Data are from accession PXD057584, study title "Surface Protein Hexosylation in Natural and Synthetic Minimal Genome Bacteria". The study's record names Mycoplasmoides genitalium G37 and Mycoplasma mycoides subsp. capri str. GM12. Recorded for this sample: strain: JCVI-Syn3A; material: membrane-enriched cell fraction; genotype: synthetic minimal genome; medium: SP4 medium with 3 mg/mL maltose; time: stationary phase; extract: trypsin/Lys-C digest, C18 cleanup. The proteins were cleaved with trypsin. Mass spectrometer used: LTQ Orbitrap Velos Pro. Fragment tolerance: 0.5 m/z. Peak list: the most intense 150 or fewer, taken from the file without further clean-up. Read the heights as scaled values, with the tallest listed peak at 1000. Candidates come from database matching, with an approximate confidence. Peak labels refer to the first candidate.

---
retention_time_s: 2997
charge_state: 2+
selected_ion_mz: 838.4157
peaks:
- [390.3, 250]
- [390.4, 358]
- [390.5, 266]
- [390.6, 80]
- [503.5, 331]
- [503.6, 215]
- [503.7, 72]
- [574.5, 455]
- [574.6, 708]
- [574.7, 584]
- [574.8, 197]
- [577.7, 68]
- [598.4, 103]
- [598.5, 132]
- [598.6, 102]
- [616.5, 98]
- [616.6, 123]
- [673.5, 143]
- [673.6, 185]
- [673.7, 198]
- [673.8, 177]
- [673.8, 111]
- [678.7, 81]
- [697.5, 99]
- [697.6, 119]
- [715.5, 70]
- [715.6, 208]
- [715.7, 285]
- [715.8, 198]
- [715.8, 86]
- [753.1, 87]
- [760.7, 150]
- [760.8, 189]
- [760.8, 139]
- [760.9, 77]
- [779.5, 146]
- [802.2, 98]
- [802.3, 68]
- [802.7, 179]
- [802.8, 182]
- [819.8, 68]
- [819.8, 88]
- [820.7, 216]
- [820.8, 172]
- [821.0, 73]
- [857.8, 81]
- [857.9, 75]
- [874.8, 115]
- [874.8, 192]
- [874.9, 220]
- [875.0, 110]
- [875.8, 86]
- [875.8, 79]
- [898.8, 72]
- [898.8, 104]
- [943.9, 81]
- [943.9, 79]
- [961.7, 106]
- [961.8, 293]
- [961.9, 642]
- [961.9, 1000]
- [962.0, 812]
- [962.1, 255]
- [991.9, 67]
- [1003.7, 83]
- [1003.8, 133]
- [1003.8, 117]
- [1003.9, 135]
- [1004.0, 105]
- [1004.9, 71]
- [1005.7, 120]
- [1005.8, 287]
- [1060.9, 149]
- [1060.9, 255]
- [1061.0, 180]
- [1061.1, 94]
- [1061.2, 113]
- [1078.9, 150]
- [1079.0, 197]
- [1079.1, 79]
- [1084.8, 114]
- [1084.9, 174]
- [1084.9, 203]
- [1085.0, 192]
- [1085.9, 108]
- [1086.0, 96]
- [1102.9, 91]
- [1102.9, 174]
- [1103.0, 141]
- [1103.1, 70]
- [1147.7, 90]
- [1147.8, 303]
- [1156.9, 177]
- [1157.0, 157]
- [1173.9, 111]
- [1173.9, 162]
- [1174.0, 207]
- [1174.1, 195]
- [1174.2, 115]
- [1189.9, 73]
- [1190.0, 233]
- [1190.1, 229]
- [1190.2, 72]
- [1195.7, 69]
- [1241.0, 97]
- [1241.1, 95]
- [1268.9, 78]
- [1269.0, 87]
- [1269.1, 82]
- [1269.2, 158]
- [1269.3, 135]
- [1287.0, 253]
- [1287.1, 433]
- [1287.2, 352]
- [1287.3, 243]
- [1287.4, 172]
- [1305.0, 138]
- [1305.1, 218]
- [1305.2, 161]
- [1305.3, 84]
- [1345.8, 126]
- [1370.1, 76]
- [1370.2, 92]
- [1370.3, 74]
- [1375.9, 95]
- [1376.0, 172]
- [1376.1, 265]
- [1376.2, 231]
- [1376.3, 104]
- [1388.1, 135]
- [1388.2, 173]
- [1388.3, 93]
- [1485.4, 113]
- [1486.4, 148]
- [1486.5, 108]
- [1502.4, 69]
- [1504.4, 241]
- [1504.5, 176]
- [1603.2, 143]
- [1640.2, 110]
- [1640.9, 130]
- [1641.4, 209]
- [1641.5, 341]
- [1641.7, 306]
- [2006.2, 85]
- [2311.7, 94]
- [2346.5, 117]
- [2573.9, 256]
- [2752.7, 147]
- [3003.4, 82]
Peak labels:
y3 +TNR	390.4
y4 +L	503.5
y5 +A	574.6
y6 +V	673.7
y7 +S	760.8
y8 +N	874.9
y9 +S	961.9
y10 +V	1060.9
y11 +E	1190.0
y12 +D	1305.1
y13 +A	1376.1
b6	616.6
b7 +V	715.7
b8 +S	802.8
b10 +NS	1003.8
b11 +V	1102.9
b12 +A	1174.0
b13 +L	1287.1
b14 +T	1388.1
y8-17	857.8
y9-18	943.9
b6-18	598.5
b7-18	697.6
b9-18	898.8
b11-18	1084.9
b12-17	1156.9
b13-18	1269.0
b14-18	1370.1
Proposed peptides:
* TAQADEVSNSVALTNR (0.99)
Modifications: none
Monoisotopic mass: 1674.8173 Da
Precursor error: -0.3 ppm
Share of listed intensity explained: 26%
Measured neutral mass: 1674.817 Da
Stretches of unproven order: T1-Q3, N15-R16